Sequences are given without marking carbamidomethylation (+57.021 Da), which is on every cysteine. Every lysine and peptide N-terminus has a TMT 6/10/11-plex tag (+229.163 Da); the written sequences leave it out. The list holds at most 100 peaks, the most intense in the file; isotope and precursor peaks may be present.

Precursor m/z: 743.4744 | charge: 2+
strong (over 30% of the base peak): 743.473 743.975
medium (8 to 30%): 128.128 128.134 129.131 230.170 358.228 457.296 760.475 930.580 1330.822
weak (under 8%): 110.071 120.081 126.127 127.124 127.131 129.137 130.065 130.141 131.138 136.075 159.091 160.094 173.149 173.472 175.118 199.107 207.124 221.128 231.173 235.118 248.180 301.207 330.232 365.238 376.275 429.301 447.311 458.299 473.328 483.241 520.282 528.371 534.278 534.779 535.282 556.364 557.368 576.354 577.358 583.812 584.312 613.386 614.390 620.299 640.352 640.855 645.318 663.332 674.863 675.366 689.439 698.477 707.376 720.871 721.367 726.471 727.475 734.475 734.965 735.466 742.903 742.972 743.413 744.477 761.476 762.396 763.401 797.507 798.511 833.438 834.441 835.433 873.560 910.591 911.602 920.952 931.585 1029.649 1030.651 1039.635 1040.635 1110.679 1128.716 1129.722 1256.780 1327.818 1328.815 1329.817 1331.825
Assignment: QVVGIAIEAK
ID confidence: very high
Mass error: +0.7 ppm | Explained intensity: 77% | Bonds covered: 9 of 9 | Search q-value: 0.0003 | Organism: Chaetomium thermophilum | Order taken from the database: none
Identified fragments:
- tag reporter, 126.127
- tag reporter, 127.124
- tag reporter, 127.131
- tag reporter, 128.128
- tag reporter, 128.134
- tag reporter, 129.131
- tag reporter, 129.137
- tag reporter, 130.141
- tag reporter, 131.138
- intact tag, 230.170
- intact tag 13C, 231.173
- a1, 330.232
- b1, 358.228
- y1, 376.275
- a2, 429.301
- y2, 447.311
- b2, 457.296
- b2 13C, 458.299
- a3, 528.371
- b3, 556.364
- b3 13C, 557.368
- y3, 576.354
- y3 13C, 577.358
- b4, 613.386
- b4 13C, 614.390
- y4, 689.439
- a5, 698.477
- b5, 726.471
- b5 13C, 727.475
- parent-NH3(2+), 734.965
- parent-NH3(2+) 13C, 735.466
- parent(2+), 743.473
- parent(2+) 13C, 743.975
- parent(2+) 13C2, 744.477
- y5, 760.475
- y5 13C, 761.476
- b6, 797.507
- b6 13C, 798.511
- y6, 873.560
- b7, 910.591
- b7 13C, 911.602
- y7, 930.580
- y7 13C, 931.585
- y8, 1029.649
- y8 13C, 1030.651
- b8, 1039.635
- b8 13C, 1040.635
- b9, 1110.679
- y9, 1128.716
- y9 13C, 1129.722

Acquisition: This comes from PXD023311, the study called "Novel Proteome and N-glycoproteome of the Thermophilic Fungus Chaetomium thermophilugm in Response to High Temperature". Source species: Thermochaetoides thermophila. Sample details: strain: CGMCC 3.17990; material: mycelium; medium: CCM medium; time: 3 days growth; temperature: 30, 50 and 55 °C mixed in one TMT set; fraction: 11. Digestion enzyme: trypsin. The instrument was Q Exactive Plus, and the fragmentation method was HCD.